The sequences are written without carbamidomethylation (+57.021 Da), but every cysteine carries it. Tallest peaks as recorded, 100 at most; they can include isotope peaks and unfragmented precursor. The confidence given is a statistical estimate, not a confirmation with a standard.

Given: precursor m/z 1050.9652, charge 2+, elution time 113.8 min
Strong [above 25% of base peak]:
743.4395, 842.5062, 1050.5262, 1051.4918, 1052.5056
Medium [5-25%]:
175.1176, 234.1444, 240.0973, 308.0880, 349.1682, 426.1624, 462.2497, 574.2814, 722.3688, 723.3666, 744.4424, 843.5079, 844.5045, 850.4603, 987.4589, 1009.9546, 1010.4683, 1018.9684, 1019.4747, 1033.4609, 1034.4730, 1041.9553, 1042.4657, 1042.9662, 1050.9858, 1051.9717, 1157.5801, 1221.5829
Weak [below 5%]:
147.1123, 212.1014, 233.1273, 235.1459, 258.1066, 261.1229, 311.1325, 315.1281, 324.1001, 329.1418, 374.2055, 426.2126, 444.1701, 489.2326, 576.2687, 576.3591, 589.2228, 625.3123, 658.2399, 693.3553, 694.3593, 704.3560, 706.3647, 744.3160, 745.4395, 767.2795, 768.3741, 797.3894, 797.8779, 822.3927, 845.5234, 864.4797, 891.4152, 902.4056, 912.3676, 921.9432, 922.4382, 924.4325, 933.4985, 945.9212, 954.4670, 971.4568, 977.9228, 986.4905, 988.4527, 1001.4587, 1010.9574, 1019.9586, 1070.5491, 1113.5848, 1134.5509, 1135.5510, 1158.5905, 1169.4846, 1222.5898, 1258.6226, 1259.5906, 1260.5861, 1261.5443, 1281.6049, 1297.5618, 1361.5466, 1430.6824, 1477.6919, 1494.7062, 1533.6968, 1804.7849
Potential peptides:
  EQADYCISHM[Oxidation]KPYLDSK (probable)
PTMs: oxidation on M10
Elemental formula: C90H137N23O31S2
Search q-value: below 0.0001
Source protein: Spectrin alpha chain, non-erythrocytic 1 (sptan1, A0A8M9PQF2)
Protein positions: 2465-2481
Taxon: Danio rerio
Order not fixed by the main ion series: E1-Q2, H9-M10
Interpreted peaks: 147.1123 -> y1+; 234.1444 -> y2+; 349.1682 -> y3+; 462.2497 -> y4+; 625.3123 -> y5+; 722.3688 -> y6+; 850.4603 -> y7+; 1134.5509 -> y9+; 1221.5829 -> y10+; 1494.7062 -> y12+; 258.1066 -> b2+; 329.1418 -> b3+; 444.1701 -> b4+; 767.2795 -> b6+; 977.9228 -> b16++; 704.3560 -> y6-H2O+; 933.4985 -> y8-CH4SO+; 1070.5491 -> y9-CH4SO+; 1157.5801 -> y10-CH4SO+; 1477.6919 -> y12-NH3+; 240.0973 -> b2-H2O+; 311.1325 -> b3-H2O+; 426.1624 -> b4-H2O+; 589.2228 -> b5-H2O+; 1361.5466 -> b11-H2O+; 1018.9684 -> prec-CH4SO++; 1041.9553 -> prec-H2O++; 1042.4657 -> prec-NH3++; 315.1281 -> int. QAD; 374.2055 -> int. PYL; 489.2326 -> int. PYLD; 235.1459 -> y2+ iso1; 723.3666 -> y6+ iso1; 1019.4747 -> prec-CH4SO++ iso1; 1042.9662 -> prec-NH3++ iso1; 1135.5510 -> y9+ iso1; 1158.5905 -> y10-CH4SO+ iso1; 1222.5898 -> y10+ iso1

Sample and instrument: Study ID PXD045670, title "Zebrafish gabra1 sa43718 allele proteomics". Sampled organism(s): Danio rerio. Peptides were produced with trypsin as the protease. Instrument | Q Exactive.